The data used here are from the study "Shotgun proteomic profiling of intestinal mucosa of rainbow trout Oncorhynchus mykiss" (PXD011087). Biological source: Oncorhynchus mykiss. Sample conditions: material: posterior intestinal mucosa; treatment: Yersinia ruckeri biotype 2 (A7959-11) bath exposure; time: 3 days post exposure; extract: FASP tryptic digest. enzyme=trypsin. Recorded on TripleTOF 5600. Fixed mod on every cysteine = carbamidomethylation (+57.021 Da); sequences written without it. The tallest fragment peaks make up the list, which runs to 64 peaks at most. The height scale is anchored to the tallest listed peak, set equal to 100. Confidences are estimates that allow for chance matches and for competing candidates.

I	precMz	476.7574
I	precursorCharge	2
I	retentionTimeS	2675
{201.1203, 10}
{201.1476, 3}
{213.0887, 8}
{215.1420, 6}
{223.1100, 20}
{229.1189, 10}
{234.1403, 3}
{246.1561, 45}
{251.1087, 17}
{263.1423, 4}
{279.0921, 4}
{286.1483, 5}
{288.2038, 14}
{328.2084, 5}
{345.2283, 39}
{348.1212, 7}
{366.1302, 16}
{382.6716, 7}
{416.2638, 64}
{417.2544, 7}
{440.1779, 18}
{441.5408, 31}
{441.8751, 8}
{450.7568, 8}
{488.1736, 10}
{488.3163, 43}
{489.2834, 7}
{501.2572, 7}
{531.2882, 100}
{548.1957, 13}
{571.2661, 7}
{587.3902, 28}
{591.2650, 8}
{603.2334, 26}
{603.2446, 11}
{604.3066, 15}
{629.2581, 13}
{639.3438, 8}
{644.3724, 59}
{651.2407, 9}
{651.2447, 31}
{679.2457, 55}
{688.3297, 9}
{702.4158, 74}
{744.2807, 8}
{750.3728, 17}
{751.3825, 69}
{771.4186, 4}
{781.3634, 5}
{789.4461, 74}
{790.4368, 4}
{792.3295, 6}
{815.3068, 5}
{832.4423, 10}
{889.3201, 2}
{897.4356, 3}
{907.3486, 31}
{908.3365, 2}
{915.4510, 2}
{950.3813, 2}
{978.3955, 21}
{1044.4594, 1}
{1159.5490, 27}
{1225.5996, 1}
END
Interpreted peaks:
a2 223.11
y2 288.20
b3-H2O 348.12
b3 366.13
y4 488.32
y5 587.39
y6 702.42
y7 789.45
Peptide candidates: {"YSDVSLLR": 0.99}
Monoisotopic mass: 951.5025 Da
Matched intensity: 23%
Cleavages seen: 5 of 7
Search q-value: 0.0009
Observed mass: 951.500 Da
Order not shown by the fragments: S5-L6, L7-R8